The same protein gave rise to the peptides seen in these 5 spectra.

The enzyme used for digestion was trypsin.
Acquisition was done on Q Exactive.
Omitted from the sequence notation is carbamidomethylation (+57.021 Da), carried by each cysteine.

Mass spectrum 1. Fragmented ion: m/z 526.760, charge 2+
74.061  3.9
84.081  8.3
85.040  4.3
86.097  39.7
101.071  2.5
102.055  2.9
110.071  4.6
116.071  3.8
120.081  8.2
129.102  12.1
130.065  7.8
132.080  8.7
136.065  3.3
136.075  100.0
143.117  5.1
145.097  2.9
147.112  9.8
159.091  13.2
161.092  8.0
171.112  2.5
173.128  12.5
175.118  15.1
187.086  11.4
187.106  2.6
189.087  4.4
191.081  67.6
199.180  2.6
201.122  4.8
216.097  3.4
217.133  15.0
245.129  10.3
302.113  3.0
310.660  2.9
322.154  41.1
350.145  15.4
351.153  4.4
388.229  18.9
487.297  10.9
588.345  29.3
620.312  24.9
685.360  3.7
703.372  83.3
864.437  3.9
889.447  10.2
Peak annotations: y1 +R at 175.118, y4 +AAA at 388.229, y5 +V at 487.297, y6 +T at 588.345, y7 +D at 703.372, y8 +W at 889.447, b2 +YW at 350.145, y7-H2O at 685.360, a2 at 322.154, int VA-CO at 143.117, int VA at 171.112, int TV-CO at 173.128, int TV at 201.122, int WD at 302.113, T immonium at 74.061, Y immonium at 136.075, W immonium at 159.091
Candidates: {"YWDTVAAAR": "secure, 99%"}

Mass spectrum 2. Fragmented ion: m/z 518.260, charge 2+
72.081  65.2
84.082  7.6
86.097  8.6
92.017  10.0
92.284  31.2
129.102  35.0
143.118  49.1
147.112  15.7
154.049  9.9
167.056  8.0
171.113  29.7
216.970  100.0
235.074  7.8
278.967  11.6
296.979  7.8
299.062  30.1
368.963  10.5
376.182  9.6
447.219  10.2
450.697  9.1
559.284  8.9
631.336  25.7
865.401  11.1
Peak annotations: y1 +K at 147.112, y3 +ND at 376.182, y4 +A at 447.219, y6 +IA at 631.336, y8 +SM[+15.9949] at 865.401, b2 +VA at 171.113, y1-H2O at 129.102, a2 at 143.118, int SM[+15.9949] at 235.074, V immonium at 72.081, K-NH3 immonium at 84.082, L/I immonium at 86.097
Candidates: {"VASM[+15.9949]IAANDK": "secure, 99%"}

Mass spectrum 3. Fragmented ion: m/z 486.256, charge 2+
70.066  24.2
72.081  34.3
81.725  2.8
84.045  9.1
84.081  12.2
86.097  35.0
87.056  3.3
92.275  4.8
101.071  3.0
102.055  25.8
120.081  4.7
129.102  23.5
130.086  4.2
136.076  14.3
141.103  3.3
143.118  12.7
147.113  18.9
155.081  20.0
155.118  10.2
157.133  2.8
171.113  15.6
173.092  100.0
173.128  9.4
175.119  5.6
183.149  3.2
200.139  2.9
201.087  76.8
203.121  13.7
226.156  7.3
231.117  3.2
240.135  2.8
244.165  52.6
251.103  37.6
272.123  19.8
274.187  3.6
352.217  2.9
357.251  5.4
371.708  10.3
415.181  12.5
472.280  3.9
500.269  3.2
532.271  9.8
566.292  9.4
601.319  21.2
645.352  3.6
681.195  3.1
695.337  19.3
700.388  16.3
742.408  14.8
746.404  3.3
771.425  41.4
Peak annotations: y1 +K at 147.113, y2 +P at 244.165, y3 +L at 357.251, y4 +D at 472.280, y5 +E at 601.319, y6 +V at 700.388, y7 +A at 771.425, b2 +AE at 201.087, b3 +A at 272.123, y1-H2O at 129.102, y1-NH3 at 130.086, y2-H2O at 226.156, a2 at 173.092, int AV-CO at 143.118, int AV at 171.113, int AVED at 415.181, P immonium at 70.066, V immonium at 72.081, E-H2O immonium at 84.045, K-NH3 immonium at 84.081, L/I immonium at 86.097, E immonium at 102.055
Candidates: {"AEAVEDLPK": "secure, 99%"}

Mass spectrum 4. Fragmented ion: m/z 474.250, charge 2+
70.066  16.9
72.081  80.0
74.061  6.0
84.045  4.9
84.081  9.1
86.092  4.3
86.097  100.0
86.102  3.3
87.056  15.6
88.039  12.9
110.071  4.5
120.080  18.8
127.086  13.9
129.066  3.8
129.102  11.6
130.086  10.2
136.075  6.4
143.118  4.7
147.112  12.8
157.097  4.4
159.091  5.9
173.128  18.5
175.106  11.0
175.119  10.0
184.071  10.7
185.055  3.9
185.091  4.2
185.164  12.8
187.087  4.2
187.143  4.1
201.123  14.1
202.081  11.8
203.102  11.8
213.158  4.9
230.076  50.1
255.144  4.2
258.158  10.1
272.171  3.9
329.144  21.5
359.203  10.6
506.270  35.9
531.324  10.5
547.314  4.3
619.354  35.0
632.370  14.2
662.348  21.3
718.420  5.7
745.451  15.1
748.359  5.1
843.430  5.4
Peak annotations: y1 +R at 175.119, y2 +P at 272.171, y3 +S at 359.203, y4 +F at 506.270, y5 +I at 619.354, y6 +V at 718.420, b2 +ND at 230.076, b3 +V at 329.144, y2-NH3 at 255.144, a1 at 87.056, a2 at 202.081, int SP-CO at 157.097, int SP at 185.091, int VI-CO at 185.164, int VI at 213.158, P immonium at 70.066, V immonium at 72.081, L/I immonium at 86.097, D immonium at 88.039, F immonium at 120.080
Candidates: {"NDVIFSPR": "secure, 99%"}

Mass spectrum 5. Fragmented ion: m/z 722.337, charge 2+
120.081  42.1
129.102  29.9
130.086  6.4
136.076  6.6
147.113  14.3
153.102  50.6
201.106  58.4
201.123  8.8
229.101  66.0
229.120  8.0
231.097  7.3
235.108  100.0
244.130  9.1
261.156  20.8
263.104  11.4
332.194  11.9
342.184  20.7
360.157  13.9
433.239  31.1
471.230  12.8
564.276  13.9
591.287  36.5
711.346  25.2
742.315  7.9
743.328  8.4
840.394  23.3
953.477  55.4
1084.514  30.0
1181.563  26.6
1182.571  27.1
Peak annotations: y1 +K at 147.113, y2 +N at 261.156, y3 +A at 332.194, y4 +T at 433.239, y5 +M at 564.276, y6 +F at 711.346, y7 +E at 840.394, y8 +L at 953.477, y9 +M at 1084.514, y10 +P at 1181.563, y10(2+) at 591.287, b2 +DF at 263.104, b3 +P at 360.157, y1-H2O at 129.102, y1-NH3 at 130.086, y2-NH3 at 244.130, a2 at 235.108, int PM-CO at 201.106, int PM at 229.101, int PML at 342.184, int PMLE at 471.230, F immonium at 120.081, y10 13C at 1182.571
Candidates: {"DFPMLEFMTANK": "secure, 99%"}

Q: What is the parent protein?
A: Uncharacterized protein (THAPSDRAFT_22483, B8C0M3, Thalassiosira pseudonana).

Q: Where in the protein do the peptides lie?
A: DFPMLEFMTANK (282-293), AEAVEDLPK (544-552), NDVIFSPR (672-679), VASMIAANDK (718-727), YWDTVAAAR (1006-1014).

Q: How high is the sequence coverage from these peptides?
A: They account for 48 of the protein's 1373 residues (3%).